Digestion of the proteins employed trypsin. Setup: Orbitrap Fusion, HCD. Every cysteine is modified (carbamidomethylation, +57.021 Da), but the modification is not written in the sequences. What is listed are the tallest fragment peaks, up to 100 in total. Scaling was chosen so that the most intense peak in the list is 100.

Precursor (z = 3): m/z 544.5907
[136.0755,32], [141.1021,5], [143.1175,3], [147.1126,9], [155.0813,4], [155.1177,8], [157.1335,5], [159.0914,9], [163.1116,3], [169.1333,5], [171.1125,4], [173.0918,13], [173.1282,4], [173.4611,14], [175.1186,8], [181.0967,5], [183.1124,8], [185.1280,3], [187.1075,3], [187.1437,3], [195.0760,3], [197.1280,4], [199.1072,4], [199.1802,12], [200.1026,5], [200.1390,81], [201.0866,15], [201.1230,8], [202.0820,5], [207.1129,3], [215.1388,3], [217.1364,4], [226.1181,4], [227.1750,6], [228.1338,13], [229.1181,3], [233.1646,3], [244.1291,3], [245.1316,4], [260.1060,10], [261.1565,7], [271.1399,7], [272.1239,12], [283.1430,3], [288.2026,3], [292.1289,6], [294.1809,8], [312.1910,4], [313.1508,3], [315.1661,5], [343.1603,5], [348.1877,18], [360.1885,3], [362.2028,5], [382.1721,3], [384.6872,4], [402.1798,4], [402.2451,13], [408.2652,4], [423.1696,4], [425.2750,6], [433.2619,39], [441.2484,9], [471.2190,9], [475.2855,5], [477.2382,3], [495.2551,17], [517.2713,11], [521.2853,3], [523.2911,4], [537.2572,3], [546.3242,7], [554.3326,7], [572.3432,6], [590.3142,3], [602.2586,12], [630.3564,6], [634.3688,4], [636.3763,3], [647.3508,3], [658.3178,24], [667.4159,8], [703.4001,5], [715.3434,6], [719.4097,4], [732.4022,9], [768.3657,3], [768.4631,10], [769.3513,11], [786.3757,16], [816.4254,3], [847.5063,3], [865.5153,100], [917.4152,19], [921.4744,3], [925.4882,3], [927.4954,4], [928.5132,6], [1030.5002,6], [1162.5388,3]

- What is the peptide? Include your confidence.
  AEAAQMLMQYFSNK (prob. 0.99)

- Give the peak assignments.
  immonium Y (136.08), y_1 (147.11), a_2 (173.09), b_2 (201.09), a_3 (244.13), y_2 (261.16), internal AAQ (271.14), b_3 (272.12), a_4 (315.17), b_4 (343.16), y_3 (348.19), y_6-H2O²⁺ (384.69), internal AAQM (402.18), internal MQY (423.17), b_5 (471.22), y_4 (495.26), b_6 (602.26), y_5 (658.32), b_7 (715.34), y_6-H2O (768.37), y_6-NH3 (769.35), y_6 (786.38), y_7 (917.42), y_8 (1030.50)

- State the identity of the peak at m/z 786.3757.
  The identity of the m/z 786.3757 peak is y_6: the last 6 residues (QYFSNK), charge 1+.

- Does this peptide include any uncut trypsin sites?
  Missed sites: 0.

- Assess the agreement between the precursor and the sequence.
  theoretical_mz=544.5901; error=+1.2 ppm.